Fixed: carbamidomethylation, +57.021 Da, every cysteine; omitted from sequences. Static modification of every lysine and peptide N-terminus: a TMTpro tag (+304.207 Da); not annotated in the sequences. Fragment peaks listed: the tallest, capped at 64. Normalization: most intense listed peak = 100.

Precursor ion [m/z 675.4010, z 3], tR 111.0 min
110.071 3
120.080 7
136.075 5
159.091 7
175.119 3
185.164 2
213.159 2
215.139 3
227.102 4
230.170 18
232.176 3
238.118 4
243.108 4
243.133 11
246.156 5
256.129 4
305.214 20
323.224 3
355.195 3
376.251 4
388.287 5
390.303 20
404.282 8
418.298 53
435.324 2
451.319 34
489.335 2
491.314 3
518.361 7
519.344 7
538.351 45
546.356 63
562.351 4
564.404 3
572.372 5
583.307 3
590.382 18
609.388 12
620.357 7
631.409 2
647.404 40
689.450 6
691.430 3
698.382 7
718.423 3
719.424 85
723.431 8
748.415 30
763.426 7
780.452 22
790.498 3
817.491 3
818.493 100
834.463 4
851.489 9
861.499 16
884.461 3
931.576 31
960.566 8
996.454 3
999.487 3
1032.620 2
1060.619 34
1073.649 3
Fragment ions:
- b5, 818.493
- b4, 719.424
- b1, 418.298
- y2, 538.351
- y1, 451.319
- b7, 1060.619
- b6, 931.576
- y5, 780.452
- a1, 390.303
- intact tag, 305.214
- b3, 590.382
- y3, 609.388
- LE internal, 243.133
- y6, 851.489
- y4, 723.431
- b2, 519.344
- y5-NH3, 763.426
- b3-H2O, 572.372
- y6-NH3, 834.463
- AGN internal, 243.108
- LE-CO internal, 215.139
- a5, 790.498
- a4, 691.430
- VL internal, 213.159
- a7, 1032.620
- VL-CO internal, 185.164
Best hit: LTAEVLELAGNASK
How sure: 99%
Formula: C77[13C]14H156N18[15N]4O28
Mass error: +0.1 ppm
Backbone bonds with an ion: 13 of 13
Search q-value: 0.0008
Stretches of unproven order: none

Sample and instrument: The material is from Mus musculus. Sample details: material: chondrocytes; extract: total protein (unenriched); fraction: 10. Protease for the digest: trypsin. Note that the instrument was Orbitrap Fusion Lumos.